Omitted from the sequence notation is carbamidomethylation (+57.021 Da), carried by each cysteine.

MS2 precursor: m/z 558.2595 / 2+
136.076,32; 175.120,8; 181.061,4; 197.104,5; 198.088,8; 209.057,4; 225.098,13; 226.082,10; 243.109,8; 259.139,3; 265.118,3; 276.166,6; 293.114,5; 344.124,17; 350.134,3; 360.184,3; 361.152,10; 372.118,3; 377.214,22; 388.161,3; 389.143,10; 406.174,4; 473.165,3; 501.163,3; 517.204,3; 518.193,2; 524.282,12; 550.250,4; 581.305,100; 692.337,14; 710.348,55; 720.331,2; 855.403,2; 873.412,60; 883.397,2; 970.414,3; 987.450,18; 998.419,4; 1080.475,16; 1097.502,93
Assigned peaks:
175.120: y1
276.166: y2
377.214: y3
524.282: y4
581.305: y5
710.348: y6
873.412: y7
987.450: y8
243.109: b2
406.174: b3
259.139: y2-NH3
360.184: y3-NH3
692.337: y6-H2O
855.403: y7-H2O
225.098: b2-H2O
226.082: b2-NH3
388.161: b3-H2O
389.143: b3-NH3
517.204: b4-H2O
518.193: b4-NH3
265.118: internal-YE-CO
293.114: internal-YE
350.134: internal-YEG
136.076: immonium Y
Matches:
#1 QNYEGFTTR: 99%
Modified residues: none
Molecular formula: C48H70N14O17
Calculated monoisotopic mass: 1114.5043 Da
Explained intensity: 69%
Bonds covered: 8 of 8
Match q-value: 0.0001
Neutral mass: 1114.504 Da
Residues the ladder does not order: none

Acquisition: Species in the dataset: Spodoptera frugiperda and Trichoplusia ni. The sample: strain: High Five; material: cells; extract: tryptic peptides, high pH reversed-phase prefractionated; method: MaxQuant Andromeda peak list, HCD FTMS. The digestion used trypsin. Charge deconvolution was applied to those fragments whose charge was readable.